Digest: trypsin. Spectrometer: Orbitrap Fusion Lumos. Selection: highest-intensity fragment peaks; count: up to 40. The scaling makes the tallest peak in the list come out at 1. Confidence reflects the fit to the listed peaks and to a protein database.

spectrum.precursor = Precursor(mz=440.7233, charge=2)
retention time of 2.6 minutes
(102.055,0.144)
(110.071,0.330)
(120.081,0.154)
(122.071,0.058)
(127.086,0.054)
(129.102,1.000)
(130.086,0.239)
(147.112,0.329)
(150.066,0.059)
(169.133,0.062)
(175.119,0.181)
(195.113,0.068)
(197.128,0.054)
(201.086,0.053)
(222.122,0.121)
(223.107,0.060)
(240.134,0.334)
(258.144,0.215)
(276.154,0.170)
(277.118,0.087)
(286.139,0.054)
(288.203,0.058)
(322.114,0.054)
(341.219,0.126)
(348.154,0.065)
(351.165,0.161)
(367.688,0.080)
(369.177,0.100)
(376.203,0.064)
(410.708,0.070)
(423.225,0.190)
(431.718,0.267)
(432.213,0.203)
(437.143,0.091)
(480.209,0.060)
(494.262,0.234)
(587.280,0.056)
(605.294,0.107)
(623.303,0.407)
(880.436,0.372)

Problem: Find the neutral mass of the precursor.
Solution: Taking the proton mass 1.00728 off the m/z and then multiplying by 2 gives 879.432 Da.

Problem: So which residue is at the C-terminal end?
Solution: That is lysine (K).

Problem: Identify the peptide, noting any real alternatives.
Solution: EKEAFEK
Estimated probability: 99%
Other candidates: none found

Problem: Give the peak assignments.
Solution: a1 (102.055), immonium F (120.081), y1-H2O (129.102), y1-NH3 (130.086), y1 (147.112), int. EA (201.086), b2-H2O (240.134), b2 (258.144), y2 (276.154), int. FE (277.118), int. EAF (348.154), y6-NH3^2 (367.688), b3-H2O (369.177), y6^2 (376.203), y3 (423.225), parent-H2O^2 (431.718), parent-NH3^2 (432.213), y4 (494.262), b5-H2O (587.280), b5 (605.294), y5 (623.303), parent (880.436)

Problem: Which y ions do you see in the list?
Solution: y1, y2, y3, y4, y5 and y6.

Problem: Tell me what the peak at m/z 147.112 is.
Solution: m/z 147.112 is assigned as y1, that is, the last residue (K), charge 1+.

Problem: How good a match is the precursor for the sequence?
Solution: The mass error is -2.0 ppm, as the calculated m/z is 440.7242.